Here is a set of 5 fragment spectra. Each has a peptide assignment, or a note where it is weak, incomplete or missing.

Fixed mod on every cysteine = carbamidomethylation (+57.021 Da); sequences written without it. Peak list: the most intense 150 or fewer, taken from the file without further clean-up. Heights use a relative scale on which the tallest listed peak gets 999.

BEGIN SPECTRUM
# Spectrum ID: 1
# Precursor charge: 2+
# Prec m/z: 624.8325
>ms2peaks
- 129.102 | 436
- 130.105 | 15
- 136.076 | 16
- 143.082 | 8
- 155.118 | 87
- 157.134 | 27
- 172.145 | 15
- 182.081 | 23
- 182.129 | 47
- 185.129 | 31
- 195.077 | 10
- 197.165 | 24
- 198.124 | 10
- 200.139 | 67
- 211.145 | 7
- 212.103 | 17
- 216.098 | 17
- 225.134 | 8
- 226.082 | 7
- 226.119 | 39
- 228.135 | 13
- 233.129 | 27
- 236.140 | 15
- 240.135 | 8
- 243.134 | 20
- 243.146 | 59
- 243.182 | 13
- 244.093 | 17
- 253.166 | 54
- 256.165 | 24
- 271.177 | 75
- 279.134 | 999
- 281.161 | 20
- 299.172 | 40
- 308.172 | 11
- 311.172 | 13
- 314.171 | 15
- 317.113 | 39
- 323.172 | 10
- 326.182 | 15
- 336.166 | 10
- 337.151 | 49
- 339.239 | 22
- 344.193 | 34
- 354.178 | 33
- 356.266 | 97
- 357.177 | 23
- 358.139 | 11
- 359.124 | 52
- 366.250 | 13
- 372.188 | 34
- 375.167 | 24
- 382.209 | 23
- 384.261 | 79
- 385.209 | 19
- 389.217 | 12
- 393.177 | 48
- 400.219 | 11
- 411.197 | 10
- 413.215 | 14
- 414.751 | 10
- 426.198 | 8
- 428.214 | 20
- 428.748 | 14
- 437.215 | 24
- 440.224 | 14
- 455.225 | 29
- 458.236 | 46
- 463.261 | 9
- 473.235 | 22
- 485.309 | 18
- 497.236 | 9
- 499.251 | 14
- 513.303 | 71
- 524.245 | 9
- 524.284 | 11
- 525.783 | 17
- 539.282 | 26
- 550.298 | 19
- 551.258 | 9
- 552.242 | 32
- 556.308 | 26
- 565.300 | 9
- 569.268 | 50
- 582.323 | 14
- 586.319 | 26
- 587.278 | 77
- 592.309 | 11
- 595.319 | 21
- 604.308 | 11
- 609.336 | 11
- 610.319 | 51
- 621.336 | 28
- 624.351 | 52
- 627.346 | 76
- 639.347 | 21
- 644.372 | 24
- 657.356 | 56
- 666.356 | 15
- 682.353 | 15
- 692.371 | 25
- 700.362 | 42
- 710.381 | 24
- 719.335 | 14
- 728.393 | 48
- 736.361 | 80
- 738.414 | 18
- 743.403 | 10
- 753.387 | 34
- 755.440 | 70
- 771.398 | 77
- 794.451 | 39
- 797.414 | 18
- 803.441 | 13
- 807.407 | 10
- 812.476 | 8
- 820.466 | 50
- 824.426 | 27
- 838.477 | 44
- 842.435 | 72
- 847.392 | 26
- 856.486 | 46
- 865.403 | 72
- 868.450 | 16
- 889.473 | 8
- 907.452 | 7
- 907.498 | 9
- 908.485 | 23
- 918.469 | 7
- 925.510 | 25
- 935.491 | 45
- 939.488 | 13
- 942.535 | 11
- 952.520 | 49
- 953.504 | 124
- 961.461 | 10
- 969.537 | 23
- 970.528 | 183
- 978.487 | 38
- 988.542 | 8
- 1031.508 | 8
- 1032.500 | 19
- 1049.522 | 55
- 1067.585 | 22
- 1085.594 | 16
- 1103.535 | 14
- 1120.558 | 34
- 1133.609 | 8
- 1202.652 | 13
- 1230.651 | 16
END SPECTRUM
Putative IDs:
  KAAIENKTNPY, 0.99
Annotation: 279.134: y2; 970.528: b9; 953.504: b9-NH3; 356.266: a4; 736.361: y6; 384.261: b4; 627.346: b6; 271.177: b3; 865.403: y7; 513.303: b5; 755.440: b7; 200.139: b2; 243.146: internal NK; 1049.522: y9; 253.166: b3-H2O; 610.319: b6-NH3; 952.520: b9-H2O; 393.177: y3; 182.129: b2-H2O; 856.486: b8; 458.236: internal NKTN; 838.477: b8-H2O; 978.487: y8; 1120.558: y10; 344.193: internal NKT; 372.188: internal ENK; 354.178: internal ENK-H2O; 185.129: internal AI; 157.134: internal AI-CO; 847.392: y7-H2O; 375.167: y3-H2O; 256.165: internal AAI; 182.081: y1; 357.177: internal IEN; 1067.585: b10; 473.235: internal ENKT; 243.134: internal IE; 428.214: internal AIEN; 1032.500: y9-NH3; 385.209: internal AAIE; 738.414: b7-NH3; 485.309: a5; 525.783: b10-NH3++; 212.103: internal NP; 244.093: internal EN; 216.098: internal TN; 136.076: imm. Y; 314.171: internal AIE; 172.145: a2; 326.182: internal NKT-H2O; 1103.535: y10-NH3; 428.748: b8++; 719.335: y6-NH3; 366.250: b4-H2O; 243.182: a3; 942.535: a9; 604.308: y5-H2O; 609.336: b6-H2O; 961.461: y8-NH3; 1031.508: y9-H2O; 143.082: internal AA; 226.082: internal EN-H2O

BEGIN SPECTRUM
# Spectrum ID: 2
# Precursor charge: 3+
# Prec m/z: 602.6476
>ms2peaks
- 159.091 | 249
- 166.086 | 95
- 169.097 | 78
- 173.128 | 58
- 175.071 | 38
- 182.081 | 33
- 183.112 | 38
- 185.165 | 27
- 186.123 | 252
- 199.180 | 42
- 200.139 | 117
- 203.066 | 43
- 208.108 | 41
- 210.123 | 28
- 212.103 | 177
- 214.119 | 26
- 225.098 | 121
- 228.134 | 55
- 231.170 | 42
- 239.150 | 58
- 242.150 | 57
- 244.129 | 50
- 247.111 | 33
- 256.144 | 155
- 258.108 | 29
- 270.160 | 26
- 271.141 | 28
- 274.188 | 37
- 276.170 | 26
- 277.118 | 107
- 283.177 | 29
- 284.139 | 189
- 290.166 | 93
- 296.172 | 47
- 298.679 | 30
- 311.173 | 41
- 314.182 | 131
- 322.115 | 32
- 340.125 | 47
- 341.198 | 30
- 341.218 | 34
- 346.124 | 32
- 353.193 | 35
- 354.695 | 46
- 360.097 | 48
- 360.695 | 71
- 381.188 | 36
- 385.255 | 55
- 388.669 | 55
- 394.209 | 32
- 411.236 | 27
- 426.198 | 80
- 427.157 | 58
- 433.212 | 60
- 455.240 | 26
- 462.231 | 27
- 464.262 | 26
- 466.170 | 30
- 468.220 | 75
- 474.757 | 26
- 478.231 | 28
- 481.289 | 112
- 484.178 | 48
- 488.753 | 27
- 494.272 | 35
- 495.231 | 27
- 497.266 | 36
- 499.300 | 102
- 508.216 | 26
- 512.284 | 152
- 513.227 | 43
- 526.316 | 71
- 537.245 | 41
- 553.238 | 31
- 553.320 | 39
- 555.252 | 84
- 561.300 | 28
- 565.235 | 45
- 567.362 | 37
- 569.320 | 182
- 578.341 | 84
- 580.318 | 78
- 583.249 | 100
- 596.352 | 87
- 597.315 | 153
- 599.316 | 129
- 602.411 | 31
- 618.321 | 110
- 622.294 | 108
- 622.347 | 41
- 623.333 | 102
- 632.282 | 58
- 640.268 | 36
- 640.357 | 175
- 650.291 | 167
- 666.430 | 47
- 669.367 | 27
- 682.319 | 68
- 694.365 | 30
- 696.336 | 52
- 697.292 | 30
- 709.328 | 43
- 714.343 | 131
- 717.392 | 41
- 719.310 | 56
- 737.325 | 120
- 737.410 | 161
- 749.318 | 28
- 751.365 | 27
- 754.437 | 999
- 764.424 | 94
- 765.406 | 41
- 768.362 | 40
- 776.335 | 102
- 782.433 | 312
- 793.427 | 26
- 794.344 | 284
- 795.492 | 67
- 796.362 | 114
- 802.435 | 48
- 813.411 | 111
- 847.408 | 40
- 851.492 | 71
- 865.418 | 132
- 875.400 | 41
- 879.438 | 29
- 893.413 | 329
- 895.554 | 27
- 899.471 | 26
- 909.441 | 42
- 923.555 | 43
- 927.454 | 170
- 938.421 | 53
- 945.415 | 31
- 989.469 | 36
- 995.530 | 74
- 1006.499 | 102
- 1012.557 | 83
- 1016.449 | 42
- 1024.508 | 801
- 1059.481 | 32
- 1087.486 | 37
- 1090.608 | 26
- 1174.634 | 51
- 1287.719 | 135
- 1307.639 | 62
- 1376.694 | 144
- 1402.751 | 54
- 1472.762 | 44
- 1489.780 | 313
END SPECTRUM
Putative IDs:
  GKAKNPWPNVDSHSGVL, 0.99
Annotation: 754.437: a7; 1024.508: y10; 782.433: b7; 186.123: b2; 159.091: imm. W; 927.454: y9; 650.291: internal PNVDSH; 512.284: y5; 714.343: y7; 314.182: internal AKN; 599.316: y6; 481.289: b5-H2O; 813.411: y8; 499.300: b5; 1006.499: y10-H2O; 764.424: b7-H2O; 290.166: b6-NH3++; 596.352: b6; 578.341: b6-H2O; 426.198: internal PNVD; 169.097: b2-NH3; 1307.639: y12; 427.157: internal DSHS; 239.150: b3-H2O; 385.255: b4; 696.336: y7-H2O; 244.129: internal SGV; 340.125: internal DSH; 513.227: internal PNVDS; 709.328: internal PWPNVD; 909.441: y9-H2O; 231.170: y2; 311.173: internal PNV; 765.406: b7-NH3; 497.266: b9++; 381.188: internal HSGV; 494.272: y5-H2O; 322.115: internal DSH-H2O; 298.679: b6++; 411.236: internal AKNP; 488.753: b9-NH3++; 751.365: b14-NH3++

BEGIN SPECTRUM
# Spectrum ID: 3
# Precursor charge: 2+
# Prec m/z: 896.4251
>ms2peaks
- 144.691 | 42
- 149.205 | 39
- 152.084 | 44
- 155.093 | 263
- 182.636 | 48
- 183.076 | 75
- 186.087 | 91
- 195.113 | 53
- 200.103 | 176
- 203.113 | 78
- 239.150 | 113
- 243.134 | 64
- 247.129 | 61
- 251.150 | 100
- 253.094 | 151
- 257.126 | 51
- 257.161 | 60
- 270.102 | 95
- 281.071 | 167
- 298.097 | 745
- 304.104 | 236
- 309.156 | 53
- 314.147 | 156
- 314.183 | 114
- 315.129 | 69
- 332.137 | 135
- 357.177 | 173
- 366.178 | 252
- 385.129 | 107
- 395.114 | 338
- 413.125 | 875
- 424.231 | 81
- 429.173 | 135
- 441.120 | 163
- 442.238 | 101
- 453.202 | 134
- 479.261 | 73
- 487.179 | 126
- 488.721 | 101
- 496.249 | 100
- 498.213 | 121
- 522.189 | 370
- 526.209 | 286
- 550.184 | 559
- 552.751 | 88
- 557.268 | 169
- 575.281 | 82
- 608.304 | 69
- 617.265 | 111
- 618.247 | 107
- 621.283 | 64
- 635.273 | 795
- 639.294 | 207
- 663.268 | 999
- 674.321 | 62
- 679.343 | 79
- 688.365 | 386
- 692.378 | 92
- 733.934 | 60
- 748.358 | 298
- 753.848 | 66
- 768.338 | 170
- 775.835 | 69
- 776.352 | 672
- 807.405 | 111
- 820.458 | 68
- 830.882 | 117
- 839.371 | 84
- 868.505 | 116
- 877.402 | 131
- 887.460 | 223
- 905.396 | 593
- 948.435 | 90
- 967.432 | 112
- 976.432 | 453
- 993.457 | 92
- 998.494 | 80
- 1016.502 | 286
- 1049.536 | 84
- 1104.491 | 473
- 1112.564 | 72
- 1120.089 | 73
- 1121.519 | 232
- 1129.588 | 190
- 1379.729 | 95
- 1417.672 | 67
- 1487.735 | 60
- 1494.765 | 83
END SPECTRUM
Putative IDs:
  HCDHLIEAQKGGAQDL, 0.99
Annotation: 663.268: b5; 413.125: b3; 635.273: a5; 298.097: b2; 776.352: b6; 905.396: b7; 550.184: b4; 1104.491: b9; 976.432: b8; 688.365: y7; 522.189: a4; 395.114: b3-H2O; 748.358: a6; 526.209: internal CDHL; 1016.502: y10; 366.178: internal DHL; 887.460: y9; 1129.588: y11; 200.103: internal AQ; 357.177: y3-H2O; 314.147: internal GGAQ; 253.094: internal DH; 877.402: a7; 830.882: b15++; 314.183: internal QKG; 385.129: a3; 488.721: b8++; 251.150: internal HL; 270.102: a2; 1379.729: y13; 186.087: internal GGA; 948.435: a8; 552.751: b9++; 1494.765: y14; 998.494: y10-H2O; 479.261: internal DHLI; 1112.564: y11-NH3; 315.129: internal AQD; 1417.672: b13; 243.134: internal IE; 247.129: y2; 257.161: internal QK; 257.126: internal GAQ

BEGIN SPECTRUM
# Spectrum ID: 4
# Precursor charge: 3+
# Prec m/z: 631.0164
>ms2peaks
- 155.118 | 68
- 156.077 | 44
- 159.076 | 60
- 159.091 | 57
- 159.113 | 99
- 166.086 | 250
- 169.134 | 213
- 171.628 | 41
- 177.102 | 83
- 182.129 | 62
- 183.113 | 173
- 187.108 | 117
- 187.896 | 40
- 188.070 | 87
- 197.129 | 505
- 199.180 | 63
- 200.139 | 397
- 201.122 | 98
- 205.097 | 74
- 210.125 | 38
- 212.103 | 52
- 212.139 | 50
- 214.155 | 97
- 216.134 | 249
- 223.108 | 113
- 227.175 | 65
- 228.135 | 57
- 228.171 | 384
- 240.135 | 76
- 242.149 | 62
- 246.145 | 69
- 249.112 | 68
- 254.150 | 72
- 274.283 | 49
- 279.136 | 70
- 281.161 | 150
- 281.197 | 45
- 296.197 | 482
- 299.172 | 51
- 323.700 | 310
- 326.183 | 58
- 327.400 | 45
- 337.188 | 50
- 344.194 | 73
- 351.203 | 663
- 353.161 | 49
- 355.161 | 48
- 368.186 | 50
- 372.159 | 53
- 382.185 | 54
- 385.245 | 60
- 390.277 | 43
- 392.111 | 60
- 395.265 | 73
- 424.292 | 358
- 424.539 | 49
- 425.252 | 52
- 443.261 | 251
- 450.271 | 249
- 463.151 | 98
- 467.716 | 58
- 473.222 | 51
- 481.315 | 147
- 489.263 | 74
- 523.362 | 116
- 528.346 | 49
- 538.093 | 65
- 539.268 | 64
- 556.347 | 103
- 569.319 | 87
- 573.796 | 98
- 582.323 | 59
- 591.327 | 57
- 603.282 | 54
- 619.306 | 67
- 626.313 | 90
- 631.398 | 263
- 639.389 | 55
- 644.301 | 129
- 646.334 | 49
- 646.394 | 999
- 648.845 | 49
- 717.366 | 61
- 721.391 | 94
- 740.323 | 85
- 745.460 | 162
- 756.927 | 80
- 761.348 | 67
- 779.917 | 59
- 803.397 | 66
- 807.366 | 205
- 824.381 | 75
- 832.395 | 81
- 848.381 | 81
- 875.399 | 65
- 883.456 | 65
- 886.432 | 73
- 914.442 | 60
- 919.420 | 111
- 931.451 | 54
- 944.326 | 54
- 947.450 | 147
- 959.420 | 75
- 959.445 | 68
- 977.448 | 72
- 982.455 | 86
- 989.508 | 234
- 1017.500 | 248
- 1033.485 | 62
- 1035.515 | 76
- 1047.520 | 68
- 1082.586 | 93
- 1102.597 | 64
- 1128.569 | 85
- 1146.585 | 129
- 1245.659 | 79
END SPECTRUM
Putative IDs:
  VSKQIM[Oxidation]EDAKVPVVKGF, 0.99
Annotation: 646.394: y6; 351.203: y3; 296.197: internal VPV; 424.292: internal KVPV; 323.700: y6++; 443.261: b4; 166.086: y1; 450.271: y4; 745.460: y7; 947.450: b8; 481.315: internal PVVKG; 1146.585: b10; 187.108: b2; 223.108: y2; 556.347: b5; 159.113: a2; 573.796: b10++; 463.151: internal M[Oxidation]EDA; 721.391: b13++; 1082.586: b10-CH4SO; 1128.569: b10-H2O; 1245.659: b11; 205.097: y2-H2O; 344.194: internal SKQ; 395.265: internal VPVV; 883.456: b8-CH4SO; 392.111: internal M[Oxidation]ED; 779.917: y14-H2O++; 326.183: internal SKQ-H2O; 425.252: b4-H2O

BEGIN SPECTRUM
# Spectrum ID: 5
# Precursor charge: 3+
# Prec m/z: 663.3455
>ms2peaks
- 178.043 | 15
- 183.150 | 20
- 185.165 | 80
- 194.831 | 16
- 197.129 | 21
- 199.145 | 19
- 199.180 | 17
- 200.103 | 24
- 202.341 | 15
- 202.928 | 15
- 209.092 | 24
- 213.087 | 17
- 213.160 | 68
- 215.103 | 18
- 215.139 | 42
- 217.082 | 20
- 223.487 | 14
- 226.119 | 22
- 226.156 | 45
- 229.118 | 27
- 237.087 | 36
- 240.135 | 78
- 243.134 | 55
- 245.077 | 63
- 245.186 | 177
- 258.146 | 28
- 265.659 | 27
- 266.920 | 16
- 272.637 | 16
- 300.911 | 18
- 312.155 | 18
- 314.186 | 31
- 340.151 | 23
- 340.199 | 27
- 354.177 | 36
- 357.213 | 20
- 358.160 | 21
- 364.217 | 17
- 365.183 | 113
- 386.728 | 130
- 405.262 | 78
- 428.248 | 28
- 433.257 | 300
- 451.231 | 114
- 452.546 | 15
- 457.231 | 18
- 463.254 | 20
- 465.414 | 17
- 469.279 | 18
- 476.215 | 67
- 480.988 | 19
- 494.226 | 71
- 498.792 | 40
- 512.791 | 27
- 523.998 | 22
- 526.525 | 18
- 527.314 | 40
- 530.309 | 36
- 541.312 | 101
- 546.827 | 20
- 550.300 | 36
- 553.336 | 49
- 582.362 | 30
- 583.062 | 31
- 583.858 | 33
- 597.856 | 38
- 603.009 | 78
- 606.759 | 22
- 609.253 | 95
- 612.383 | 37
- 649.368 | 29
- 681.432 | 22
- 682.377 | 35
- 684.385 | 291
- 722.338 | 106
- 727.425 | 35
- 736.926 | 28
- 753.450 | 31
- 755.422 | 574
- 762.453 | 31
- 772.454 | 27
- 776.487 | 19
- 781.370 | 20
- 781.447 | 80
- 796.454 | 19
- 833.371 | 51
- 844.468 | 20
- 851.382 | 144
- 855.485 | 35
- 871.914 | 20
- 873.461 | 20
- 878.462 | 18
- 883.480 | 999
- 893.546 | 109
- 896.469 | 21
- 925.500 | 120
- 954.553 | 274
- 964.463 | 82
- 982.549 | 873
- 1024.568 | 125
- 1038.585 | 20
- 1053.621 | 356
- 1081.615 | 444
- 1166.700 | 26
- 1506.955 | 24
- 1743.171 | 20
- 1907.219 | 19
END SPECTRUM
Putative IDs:
  KDPKLVDEVIELDEKW[Dioxidation], 0.40
Annotation: 851.382: y6; 1024.568: b9; 925.500: b8; 365.183: y2; 722.338: y5; 609.253: y4; 964.463: y7; 494.226: y3; 476.215: y3-H2O; 833.371: y6-H2O; 237.087: y1; 582.362: b5; 512.791: b9++; 681.432: b6; 226.119: b2-H2O; 463.254: b8++; 796.454: b7; 469.279: b4

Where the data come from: Organism(s): Caenorhabditis elegans. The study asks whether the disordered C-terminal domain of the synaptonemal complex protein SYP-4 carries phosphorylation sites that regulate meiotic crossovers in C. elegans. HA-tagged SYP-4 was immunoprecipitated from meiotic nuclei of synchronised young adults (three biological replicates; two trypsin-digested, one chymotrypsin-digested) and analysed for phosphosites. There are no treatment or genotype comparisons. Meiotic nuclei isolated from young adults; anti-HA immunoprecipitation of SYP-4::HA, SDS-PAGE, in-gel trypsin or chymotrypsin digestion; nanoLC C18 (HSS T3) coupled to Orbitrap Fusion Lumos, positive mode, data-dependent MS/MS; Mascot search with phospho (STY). The peptides result from digestion with chymotrypsin.